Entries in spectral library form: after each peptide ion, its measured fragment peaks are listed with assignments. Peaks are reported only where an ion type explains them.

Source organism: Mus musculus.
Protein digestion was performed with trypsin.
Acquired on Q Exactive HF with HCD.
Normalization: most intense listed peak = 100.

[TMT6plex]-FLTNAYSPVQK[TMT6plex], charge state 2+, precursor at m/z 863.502
136.076	4	Imm-Y
169.134	4	int. PV-CO
185.092	2	int. SP
197.129	4	int. PV
216.098	3	int. TN
230.170	100	whole tag
284.160	2	int. SPV
287.135	3	int. TNA
325.187	3	int. PVQ
329.182	5	int. LTN
349.243	22	a1
376.275	25	y1
377.238	46	b1
400.219	2	int. LTNA
462.328	8	a2
487.307	5	y2-NH3
490.323	22	b2
504.334	23	y2
563.376	3	a3
573.361	3	b3-H2O
591.371	14	b3
603.403	4	y3
677.419	5	a4
683.428	2	y4-NH3
687.403	3	b4-H2O
700.456	35	y4
705.414	21	b4
748.456	8	a5
758.442	1	b5-H2O
769.478	1	y5-H2O
776.451	26	b5
787.488	16	y5
911.520	6	a6
939.514	10	b6
950.553	6	y6
998.550	4	a7
1008.536	5	b7-H2O
1021.589	3	y7
1026.547	9	b7
1135.630	2	y8
1236.678	3	y9
Chance of being right: 0.99

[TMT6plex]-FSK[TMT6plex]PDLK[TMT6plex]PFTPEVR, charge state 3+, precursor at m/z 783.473
158.093	6	y1-NH3
175.119	48	y1
199.108	3	int. TP
227.102	4	int. PE
230.170	100	whole tag
257.161	9	y2-NH3
274.187	51	y2
349.243	7	a1
377.238	11	b1
464.271	4	b2
471.349	4	int. LK[TMT6plex]
483.256	9	y4-NH3
500.282	13	y4
517.308	4	b5 2+
601.331	4	y5
658.403	3	y9 2+
683.428	4	int. K[TMT6plex]PDL
793.534	3	a3
821.528	12	b3
845.452	24	y7
1033.608	19	b5
1315.795	10	y9
1527.867	4	y11
Chance of being right: 0.99

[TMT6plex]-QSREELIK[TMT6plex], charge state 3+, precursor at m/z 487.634
230.170	76	whole tag
241.082	7	int. EE-H2O
259.093	8	int. EE
301.185	10	b3 2+
330.233	14	a1
357.192	8	b4-NH3 2+
358.229	31	b1
365.706	5	b4 2+
376.276	100	y1
430.228	21	b5 2+
445.260	16	b2
489.360	71	y2
543.311	5	b7 2+
584.336	24	b3-NH3
602.445	20	y3
713.378	31	b4-NH3
713.476	5	y4-H2O
731.486	9	y4
842.421	38	b5-NH3
859.447	10	b5
860.528	6	y5
955.506	9	b6-NH3
972.530	6	b6
Chance of being right: 0.99